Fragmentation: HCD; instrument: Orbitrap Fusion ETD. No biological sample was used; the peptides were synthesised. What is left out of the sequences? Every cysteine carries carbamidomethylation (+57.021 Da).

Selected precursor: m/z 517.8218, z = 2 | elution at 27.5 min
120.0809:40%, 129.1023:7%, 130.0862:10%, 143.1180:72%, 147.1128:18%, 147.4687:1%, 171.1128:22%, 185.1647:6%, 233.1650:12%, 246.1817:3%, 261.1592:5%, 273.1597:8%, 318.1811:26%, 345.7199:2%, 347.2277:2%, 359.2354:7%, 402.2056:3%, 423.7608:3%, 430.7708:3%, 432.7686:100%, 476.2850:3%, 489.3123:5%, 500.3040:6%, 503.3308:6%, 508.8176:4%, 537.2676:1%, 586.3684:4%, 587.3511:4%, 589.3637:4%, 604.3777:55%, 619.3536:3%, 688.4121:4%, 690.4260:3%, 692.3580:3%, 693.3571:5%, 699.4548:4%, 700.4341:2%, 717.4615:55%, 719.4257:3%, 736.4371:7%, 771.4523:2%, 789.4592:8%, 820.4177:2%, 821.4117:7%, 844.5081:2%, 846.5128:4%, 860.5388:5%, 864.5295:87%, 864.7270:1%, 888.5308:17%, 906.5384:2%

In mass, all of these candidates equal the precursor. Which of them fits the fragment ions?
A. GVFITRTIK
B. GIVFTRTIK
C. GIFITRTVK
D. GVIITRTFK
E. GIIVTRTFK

Chosen: C (GIFITRTVK). How many b and y ions does each candidate match? 3 for A, 6 for B, 15 for C, 3 for D and 6 for E.

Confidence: 0.99
Peak annotations:
| m/z | ion |
|---|---|
| 120.0809 | F immonium |
| 129.1023 | y1-H2O |
| 130.0862 | y1-NH3 |
| 143.1180 | a2 |
| 147.1128 | y1 |
| 171.1128 | b2 |
| 233.1650 | int(IF-CO) |
| 246.1817 | y2 |
| 261.1592 | int(IF) |
| 318.1811 | b3 |
| 347.2277 | y3 |
| 359.2354 | y6++ |
| 423.7608 | y7-H2O++ |
| 432.7686 | y7++ |
| 489.3123 | y8++ |
| 503.3308 | y4 |
| 508.8176 | precursor-H2O++ |
| 586.3684 | y5-H2O |
| 587.3511 | y5-NH3 |
| 604.3777 | y5 |
| 688.4121 | b6 |
| 699.4548 | y6-H2O |
| 700.4341 | y6-NH3 |
| 717.4615 | y6 |
| 771.4523 | b7-H2O |
| 789.4592 | b7 |
| 846.5128 | y7-H2O |
| 860.5388 | a8 |
| 864.5295 | y7 |
| 888.5308 | b8 |